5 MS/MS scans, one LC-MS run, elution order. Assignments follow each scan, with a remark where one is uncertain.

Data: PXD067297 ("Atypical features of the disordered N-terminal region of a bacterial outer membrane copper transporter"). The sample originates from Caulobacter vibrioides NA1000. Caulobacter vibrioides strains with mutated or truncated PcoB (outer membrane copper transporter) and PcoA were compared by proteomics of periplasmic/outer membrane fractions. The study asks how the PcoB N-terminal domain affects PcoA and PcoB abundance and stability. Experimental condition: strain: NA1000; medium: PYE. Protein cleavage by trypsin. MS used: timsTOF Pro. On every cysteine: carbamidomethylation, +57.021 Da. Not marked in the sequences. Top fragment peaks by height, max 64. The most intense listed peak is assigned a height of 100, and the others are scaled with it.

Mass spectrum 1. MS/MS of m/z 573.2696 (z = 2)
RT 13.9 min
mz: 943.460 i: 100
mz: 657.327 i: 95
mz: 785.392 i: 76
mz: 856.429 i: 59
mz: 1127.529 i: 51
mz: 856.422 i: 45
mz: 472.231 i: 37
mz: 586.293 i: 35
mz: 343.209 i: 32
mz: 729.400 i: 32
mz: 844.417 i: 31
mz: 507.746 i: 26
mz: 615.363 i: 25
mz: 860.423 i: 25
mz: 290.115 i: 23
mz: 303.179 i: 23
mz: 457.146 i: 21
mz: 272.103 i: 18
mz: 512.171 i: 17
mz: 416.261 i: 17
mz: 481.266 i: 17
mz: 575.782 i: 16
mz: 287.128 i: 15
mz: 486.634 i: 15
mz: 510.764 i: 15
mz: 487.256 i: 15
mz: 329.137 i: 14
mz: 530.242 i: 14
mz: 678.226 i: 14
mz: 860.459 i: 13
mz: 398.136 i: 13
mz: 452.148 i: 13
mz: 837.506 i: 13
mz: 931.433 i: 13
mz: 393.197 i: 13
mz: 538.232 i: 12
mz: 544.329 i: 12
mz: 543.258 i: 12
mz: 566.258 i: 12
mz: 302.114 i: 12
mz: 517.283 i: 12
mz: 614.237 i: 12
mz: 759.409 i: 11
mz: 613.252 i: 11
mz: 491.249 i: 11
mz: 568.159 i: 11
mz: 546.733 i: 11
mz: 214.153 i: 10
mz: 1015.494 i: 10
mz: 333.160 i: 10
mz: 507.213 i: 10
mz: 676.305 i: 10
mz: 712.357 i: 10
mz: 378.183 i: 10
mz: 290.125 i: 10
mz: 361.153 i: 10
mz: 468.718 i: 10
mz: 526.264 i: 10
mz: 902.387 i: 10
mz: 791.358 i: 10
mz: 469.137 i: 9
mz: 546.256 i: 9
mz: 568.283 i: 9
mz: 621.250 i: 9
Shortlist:
1) MASAQANQ(deam)PAR (prob. 70%)
2) MASAQAN(deam)QPAR (prob. 30%)
The site of the modification is ambiguous.
Ions assigned, taking the likeliest candidate:
943.460  y(9)
657.327  y(6)
785.392  y(7)
856.429  y(8)
472.231  y(9)^2+
586.293  y(5)
343.209  y(3)
507.746  y(10)^2+
290.115  b(3)
272.103  b(3)-H2O
393.197  y(7)^2+
333.160  a(4)
361.153  b(4)

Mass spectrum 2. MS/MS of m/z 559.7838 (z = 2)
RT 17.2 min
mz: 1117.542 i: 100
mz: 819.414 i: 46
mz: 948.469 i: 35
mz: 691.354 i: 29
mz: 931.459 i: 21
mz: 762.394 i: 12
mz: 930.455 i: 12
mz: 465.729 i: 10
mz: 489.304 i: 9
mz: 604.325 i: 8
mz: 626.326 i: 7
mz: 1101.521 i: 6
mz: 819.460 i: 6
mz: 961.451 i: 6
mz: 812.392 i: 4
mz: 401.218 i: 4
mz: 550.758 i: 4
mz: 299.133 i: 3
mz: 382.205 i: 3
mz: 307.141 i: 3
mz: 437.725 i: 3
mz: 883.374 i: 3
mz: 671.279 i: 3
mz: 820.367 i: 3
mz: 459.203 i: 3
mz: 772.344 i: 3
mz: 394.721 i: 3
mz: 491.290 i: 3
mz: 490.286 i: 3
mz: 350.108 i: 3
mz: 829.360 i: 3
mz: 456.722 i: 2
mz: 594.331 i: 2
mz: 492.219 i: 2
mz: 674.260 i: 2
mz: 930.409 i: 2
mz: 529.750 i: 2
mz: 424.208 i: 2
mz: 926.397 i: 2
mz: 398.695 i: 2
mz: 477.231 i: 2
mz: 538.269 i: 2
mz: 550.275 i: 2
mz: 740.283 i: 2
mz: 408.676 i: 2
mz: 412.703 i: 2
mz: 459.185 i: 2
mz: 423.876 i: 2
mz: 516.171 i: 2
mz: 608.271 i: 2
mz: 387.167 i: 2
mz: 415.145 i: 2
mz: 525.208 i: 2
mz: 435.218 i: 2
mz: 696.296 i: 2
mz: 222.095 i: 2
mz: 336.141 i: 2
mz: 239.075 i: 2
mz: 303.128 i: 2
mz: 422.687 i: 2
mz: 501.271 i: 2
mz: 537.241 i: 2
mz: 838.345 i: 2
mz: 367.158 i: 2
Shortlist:
1) AVQ(deam)GASDTQLK (prob. 99%)
Modified residues: deamidation on Q3 | Error: -7.6 ppm
Ions assigned:
819.414  y(8)
948.469  y(9)
691.354  y(6)
762.394  y(7)
930.455  y(9)-H2O
465.729  y(9)-H2O^2+
489.304  y(4)
604.325  y(5)

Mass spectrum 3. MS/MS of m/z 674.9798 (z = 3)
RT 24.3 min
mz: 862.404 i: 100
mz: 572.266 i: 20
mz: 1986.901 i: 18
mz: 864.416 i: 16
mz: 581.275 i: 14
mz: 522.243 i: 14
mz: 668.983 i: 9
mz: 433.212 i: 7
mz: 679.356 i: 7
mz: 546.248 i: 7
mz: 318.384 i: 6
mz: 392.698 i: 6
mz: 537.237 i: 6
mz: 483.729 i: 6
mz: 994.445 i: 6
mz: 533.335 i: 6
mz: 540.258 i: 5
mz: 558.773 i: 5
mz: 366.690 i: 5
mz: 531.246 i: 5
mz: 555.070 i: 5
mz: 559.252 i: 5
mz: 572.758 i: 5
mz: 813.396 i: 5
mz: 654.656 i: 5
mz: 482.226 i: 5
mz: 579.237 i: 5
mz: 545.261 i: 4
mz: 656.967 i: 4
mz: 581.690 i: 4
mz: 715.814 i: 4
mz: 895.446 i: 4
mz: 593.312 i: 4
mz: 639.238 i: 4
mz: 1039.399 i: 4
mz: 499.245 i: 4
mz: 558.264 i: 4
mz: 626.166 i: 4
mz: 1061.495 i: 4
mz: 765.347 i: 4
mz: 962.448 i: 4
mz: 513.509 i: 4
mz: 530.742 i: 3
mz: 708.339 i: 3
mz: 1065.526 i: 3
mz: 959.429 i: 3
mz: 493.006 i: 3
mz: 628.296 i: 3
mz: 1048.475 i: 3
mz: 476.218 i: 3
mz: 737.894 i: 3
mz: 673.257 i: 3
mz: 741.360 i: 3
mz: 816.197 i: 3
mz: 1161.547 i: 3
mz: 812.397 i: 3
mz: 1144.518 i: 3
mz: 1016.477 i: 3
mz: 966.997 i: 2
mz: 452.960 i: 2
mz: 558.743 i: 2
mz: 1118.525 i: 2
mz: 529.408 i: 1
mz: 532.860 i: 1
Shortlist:
1) YGAAHGALAM(ox)TTPGDTSMVR (prob. 90%)
Modified residues: oxidation on M10 | Error: -6.1 ppm
Ions assigned:
862.404  y(8)
572.266  b(12)-H2O^2+
581.275  b(12)^2+
668.983  prec-H2O^3+
482.226  y(9)^2+
715.814  b(15)^2+
593.312  y(5)
765.347  y(7)
530.742  b(11)^2+
708.339  y(6)
959.429  b(10)
741.360  b(8)
812.397  b(9)

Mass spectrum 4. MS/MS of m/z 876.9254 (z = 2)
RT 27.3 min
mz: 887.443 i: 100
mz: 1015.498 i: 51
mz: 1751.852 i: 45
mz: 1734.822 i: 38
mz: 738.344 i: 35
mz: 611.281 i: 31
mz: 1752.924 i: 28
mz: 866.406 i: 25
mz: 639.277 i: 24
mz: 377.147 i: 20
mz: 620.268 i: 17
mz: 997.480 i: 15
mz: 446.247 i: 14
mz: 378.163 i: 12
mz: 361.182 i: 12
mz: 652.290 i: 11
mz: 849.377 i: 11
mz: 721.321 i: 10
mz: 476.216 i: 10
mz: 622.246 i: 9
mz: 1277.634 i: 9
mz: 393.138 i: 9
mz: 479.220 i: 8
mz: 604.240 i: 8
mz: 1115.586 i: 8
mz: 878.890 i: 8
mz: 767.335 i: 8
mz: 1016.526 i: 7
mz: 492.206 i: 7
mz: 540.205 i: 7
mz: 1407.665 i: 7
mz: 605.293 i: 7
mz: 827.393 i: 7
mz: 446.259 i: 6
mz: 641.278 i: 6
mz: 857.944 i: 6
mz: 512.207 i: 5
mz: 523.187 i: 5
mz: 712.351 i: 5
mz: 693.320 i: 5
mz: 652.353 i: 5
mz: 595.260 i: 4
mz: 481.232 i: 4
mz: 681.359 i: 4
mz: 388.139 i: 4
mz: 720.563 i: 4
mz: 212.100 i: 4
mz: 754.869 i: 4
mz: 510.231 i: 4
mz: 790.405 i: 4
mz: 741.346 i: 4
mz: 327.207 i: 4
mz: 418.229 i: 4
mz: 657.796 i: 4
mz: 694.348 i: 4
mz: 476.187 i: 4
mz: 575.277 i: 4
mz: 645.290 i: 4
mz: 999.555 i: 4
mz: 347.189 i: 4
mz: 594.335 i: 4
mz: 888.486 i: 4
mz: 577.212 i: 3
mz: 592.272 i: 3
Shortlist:
1) VFNDYVQPNTQ(deam)VAEK (prob. 65%)
2) VFNDYVQPN(deam)TQVAEK (prob. 30%)
The site of the modification is ambiguous.
Ions assigned, taking the likeliest candidate:
887.443  y(8)
1015.498  y(9)
738.344  b(6)
611.281  a(5)
866.406  b(7)
639.277  b(5)
377.147  int FND
997.480  y(9)-H2O
378.163  int DYV
361.182  b(3)
849.377  b(7)-NH3
721.321  b(6)-NH3
476.216  b(4)
622.246  b(5)-NH3
1277.634  y(11)
393.138  int NDY
492.206  int NDYV
540.205  int FNDY
827.393  y(14)^2+
446.259  y(4)
212.100  int PN
790.405  y(7)
347.189  y(3)

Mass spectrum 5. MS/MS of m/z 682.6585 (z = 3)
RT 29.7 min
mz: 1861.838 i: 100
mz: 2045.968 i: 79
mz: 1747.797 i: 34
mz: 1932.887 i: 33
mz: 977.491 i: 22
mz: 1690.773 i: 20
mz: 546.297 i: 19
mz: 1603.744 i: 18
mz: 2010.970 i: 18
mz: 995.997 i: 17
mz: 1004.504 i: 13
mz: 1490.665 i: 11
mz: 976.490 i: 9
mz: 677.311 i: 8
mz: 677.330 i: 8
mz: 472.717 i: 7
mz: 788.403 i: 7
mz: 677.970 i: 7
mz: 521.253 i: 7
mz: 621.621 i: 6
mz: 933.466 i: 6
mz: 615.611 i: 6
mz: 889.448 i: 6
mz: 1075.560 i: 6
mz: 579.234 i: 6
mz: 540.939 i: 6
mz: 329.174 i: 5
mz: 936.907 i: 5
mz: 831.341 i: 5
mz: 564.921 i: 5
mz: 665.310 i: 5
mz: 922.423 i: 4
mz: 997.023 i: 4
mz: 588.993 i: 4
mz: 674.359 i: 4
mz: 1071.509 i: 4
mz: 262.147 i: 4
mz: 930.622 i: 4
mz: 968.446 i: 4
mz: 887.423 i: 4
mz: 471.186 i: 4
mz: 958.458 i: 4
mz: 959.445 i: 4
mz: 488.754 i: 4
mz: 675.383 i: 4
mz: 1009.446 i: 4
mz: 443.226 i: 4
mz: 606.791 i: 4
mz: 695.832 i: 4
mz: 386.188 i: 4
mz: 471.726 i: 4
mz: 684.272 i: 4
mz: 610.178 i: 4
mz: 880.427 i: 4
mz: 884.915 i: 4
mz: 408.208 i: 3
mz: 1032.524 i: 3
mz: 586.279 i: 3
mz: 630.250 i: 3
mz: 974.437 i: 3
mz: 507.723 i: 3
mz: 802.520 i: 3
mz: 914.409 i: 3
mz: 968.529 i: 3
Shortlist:
1) LANGSIDYVVSTNQNVASR and a potassium ion in place of a proton (+37.956 Da), position not fixed by the fragments (prob. 90%)
Ions assigned:
1861.838  y(17)
2045.968  prec
1747.797  y(16)
1932.887  y(18)
1690.773  y(15)
546.297  y(5)
1603.744  y(14)
1490.665  y(13)
976.490  y(9)
788.403  y(7)
889.448  y(8)
1075.560  y(10)
329.174  y(6)-NH3^2+
922.423  y(17)-H2O^2+
674.359  y(6)
262.147  y(2)
958.458  y(9)-H2O
959.445  y(9)-NH3
488.754  y(9)^2+
443.226  b(5)
386.188  y(7)-NH3^2+